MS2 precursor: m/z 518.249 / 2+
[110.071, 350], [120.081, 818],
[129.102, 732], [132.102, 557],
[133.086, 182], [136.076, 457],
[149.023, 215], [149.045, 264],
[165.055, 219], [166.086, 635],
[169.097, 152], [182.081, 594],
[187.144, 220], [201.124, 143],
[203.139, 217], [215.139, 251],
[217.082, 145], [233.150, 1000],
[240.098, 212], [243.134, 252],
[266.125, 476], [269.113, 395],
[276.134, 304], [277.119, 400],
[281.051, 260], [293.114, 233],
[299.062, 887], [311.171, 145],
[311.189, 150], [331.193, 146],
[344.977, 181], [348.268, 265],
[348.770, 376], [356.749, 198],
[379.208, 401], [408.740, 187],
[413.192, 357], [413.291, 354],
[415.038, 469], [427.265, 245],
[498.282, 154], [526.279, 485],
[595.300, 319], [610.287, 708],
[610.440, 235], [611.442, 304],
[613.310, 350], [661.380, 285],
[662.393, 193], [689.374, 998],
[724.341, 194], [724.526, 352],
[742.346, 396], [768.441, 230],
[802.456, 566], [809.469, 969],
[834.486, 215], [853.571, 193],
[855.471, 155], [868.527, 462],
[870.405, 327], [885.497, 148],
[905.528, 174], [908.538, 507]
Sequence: HQFLSEQF
P(correct): 0.99
Other possibilities: none close
Modified residues: none
Matched intensity: 24%
Backbone bonds with an ion: 6 of 7
Protein: E3 ubiquitin-protein ligase DTX3L (DTX3L, Q8TDB6)
Position in protein: 185-192
Organism: Homo sapiens
Fragment ions:
immonium H: 110.071
immonium F: 120.081
y1: 166.086
b2: 266.125
y2-H2O: 276.134
y2-NH3: 277.119
b3: 413.192
a4: 498.282
b4: 526.279
b5-H2O: 595.300
b5: 613.310
b6-H2O: 724.341
b6: 742.346
b7: 870.405
Another precursor seems to contribute: GQKLPPFSY, 2+, precursor 518.78. Ions: y1 182.081, y2 269.113, b4 427.265, y5 610.287, b7 768.441, b8 855.471

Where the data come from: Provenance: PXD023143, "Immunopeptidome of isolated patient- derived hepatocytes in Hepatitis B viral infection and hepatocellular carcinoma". Species of origin: Homo sapiens. Recorded for this sample: extract: HLA-I bound peptides (immunoprecipitation). Data were acquired on peptides that had not been treated with a protease. The mass spectrometer used was Orbitrap Fusion Lumos, with HCD as the fragmentation method.